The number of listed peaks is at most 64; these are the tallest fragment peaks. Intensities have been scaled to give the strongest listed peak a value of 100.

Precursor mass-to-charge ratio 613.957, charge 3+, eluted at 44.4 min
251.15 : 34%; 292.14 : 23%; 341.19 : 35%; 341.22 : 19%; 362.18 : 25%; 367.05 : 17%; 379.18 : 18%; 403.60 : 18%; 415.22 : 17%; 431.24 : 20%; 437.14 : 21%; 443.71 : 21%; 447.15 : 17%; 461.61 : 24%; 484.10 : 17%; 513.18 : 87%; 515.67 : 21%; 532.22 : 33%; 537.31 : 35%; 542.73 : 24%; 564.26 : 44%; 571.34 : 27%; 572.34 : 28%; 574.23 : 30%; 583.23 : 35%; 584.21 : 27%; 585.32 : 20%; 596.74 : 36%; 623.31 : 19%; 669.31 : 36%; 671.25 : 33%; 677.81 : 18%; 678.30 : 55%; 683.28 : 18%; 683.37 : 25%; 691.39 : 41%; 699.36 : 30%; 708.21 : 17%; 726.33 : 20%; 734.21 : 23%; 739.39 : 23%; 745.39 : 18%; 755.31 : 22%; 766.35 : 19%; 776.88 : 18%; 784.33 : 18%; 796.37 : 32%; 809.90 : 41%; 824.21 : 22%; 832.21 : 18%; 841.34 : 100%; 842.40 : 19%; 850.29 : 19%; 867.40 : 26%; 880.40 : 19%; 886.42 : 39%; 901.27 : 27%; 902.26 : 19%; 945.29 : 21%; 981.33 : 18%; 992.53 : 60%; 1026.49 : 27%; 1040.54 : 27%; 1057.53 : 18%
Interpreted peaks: y3 = 341.19, y5 = 585.32, y7 = 739.39, y8 = 886.42, y8²⁺ = 443.71, b6 = 671.25, b7 = 784.33, b8 = 841.34, y10-CH4SO = 992.53
Candidate sequences:
1. SADMEHLGIM[Oxidation]GPMIHGK (confidence 0.90)
Modified residues: oxidation on M10
Calculated monoisotopic mass: 1838.8477 Da
Matched intensity: 20%
Cleavages seen: 7 of 16
Neutral mass: 1838.849 Da
Order not fixed by the main ion series: S1-H6, G11-P12, M13-I14, H15-K17

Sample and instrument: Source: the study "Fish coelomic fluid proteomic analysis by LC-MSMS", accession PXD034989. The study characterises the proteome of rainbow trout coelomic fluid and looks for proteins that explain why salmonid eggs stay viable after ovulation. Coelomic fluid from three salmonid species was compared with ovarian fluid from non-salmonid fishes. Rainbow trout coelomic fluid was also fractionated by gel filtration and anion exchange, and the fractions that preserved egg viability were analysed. The protease used was trypsin. Data were collected on timsTOF Pro.